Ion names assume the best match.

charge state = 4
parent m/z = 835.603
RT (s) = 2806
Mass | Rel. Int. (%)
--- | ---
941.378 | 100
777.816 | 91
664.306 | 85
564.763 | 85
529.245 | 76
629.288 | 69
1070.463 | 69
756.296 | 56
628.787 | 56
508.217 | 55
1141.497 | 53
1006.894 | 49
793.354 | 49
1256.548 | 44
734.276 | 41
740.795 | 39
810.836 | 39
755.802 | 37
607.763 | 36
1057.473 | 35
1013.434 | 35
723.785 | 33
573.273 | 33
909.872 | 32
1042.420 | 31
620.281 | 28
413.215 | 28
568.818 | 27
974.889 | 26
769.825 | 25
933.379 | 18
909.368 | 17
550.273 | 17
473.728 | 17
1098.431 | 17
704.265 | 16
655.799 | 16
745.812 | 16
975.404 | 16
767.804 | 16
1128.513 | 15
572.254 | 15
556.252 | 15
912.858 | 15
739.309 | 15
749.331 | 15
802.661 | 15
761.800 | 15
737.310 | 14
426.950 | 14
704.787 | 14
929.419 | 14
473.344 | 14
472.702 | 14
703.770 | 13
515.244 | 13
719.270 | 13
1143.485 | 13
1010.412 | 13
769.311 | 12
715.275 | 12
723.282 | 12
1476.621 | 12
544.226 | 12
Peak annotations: y3 413.215, b10^2 529.245, int PGHHD 544.226, y4 550.273, b11-17^2 556.252, b11^2 564.763, b12-17^2 620.281, b12^2 628.787, b12^2 M+1 629.288, b13-17^2 655.799, b13^2 664.306, b15-18^2 749.331, y7 793.354, y16^2 810.836, y18^2 912.858, b9 929.419, y28^3 933.379, y19^2 941.378, y20-64^2 974.889, y20^2 1006.894, y9 1013.434, b21^2 1042.420, b10 1057.473, y10 1070.463, b11 1128.513, y11 1141.497, y12 1256.548, y14 1476.621
Interpretation: LPGHHDQSGQAQAMGGM(+15.99)GSGYDAGGYGGEHHEK (0.90) / LPGHHDQSGQAQAM(+15.99)GGMGSGYDAGGYGGEHHEK (0.05)
These differ only in where the modification sits.
Chemical formula: C137H199N45O50S2
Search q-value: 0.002
From protein: Dehydrin Rab18 (RAB18, P30185)
Position in protein: 138-170
Protein's organism: Arabidopsis thaliana
Precursor neutral mass: 3338.383 Da

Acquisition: The material is from Arabidopsis thaliana. Sample conditions: material: seedling nuclei; time: 10 days old; genotype: DEK3 T313D-GFP (phospho-mimic); treatment: GFP immunoprecipitation; extract: anti-GFP pull-down of cross-linked nuclear extract. Enzymatic digestion was performed using trypsin. Fragmentation by HCD; spectra measured on Q Exactive.